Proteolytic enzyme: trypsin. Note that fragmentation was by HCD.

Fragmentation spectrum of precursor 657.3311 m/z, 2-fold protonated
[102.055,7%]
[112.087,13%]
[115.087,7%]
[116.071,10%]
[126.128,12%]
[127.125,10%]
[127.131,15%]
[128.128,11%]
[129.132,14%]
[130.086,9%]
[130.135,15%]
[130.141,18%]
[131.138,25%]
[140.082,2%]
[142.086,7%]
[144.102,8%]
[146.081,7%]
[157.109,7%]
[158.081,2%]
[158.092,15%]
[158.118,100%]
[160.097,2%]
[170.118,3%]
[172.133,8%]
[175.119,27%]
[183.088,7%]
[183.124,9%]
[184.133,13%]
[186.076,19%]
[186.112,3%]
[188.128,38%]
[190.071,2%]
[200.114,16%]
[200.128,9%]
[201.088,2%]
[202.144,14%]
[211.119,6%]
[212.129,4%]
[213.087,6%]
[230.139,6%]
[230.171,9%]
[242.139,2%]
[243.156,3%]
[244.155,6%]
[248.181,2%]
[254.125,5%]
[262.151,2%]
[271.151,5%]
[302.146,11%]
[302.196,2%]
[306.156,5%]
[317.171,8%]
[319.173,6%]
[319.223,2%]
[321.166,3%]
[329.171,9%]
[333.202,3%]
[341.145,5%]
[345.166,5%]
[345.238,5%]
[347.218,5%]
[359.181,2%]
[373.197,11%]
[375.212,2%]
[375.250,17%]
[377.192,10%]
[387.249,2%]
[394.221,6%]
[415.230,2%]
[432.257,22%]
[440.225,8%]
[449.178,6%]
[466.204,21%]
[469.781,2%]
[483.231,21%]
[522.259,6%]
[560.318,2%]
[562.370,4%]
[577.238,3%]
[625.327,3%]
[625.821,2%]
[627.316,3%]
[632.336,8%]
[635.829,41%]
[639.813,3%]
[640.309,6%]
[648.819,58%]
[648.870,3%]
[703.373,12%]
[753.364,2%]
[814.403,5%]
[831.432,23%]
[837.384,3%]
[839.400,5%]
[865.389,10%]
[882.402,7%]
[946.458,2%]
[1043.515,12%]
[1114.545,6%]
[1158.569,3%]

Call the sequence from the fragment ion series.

Precursor m/z 657.3311 at 2+ works out to 1312.648 Da neutral mass.

y ions in order from the C-terminus, measured from water plus a proton (19.018):
y1 175.119: +156.101 = R
y2 262.151: +87.032 = S
y3 319.173: +57.022 = G
y4 432.257: +113.084 = L/I
y6 632.336: +200.079 = tentatively A + E, order unknown
y7 703.373: +71.037 = A
y8 831.432: +128.059 = Q
y9 946.458: +115.026 = D
y10 1043.515: +97.057 = P
y11 1114.545: +71.030 = A
Beyond the last y ion, up to the whole peptide (MH+): 199.11 = tentatively A + Q, order unknown

The b-ion series, read from the N-terminus, with a start of 1.007 (one proton):
b(n) 200.114: +199.107 = tentatively A + Q, order unknown
b(n) 271.151: +71.037 = A
b(n) 483.231: +212.080 = tentatively D + P, order unknown
b(n) 753.364: +270.133 = tentatively N + R, order unknown
b(n) 882.402: +129.038 = E

Between the cleavages of b 753.364 and y 632.336, by the precursor mass: 71.04 = A

These steps get as far as (199.107 Da)APDQAAELGSR, leaving the gaps open. Each L may be isoleucine.

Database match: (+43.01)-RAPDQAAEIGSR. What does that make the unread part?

Gap 199.107 -> (+43.01)-R (199.107)
Total: 1312.648 Da calculated, 1312.648 Da from the precursor.

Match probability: 99%
Peaks accounted for:
175.119: y1
262.151: y2
319.173: y3
432.257: y4
632.336: y6
703.373: y7
831.432: y8
946.458: y9
1043.515: y10
522.259: y10²⁺
1114.545: y11
200.114: b1
271.151: b2
483.231: b4
753.364: b7
882.402: b8
157.109: y1-H2O
158.092: y1-NH3
302.146: y3-NH3
415.230: y4-NH3
814.403: y8-NH3
254.125: b2-NH3
466.204: b4-NH3
243.156: a2
648.819: precursor-NH3²⁺
341.145: int PDQ
102.055: immonium E
112.087: immonium R-NH3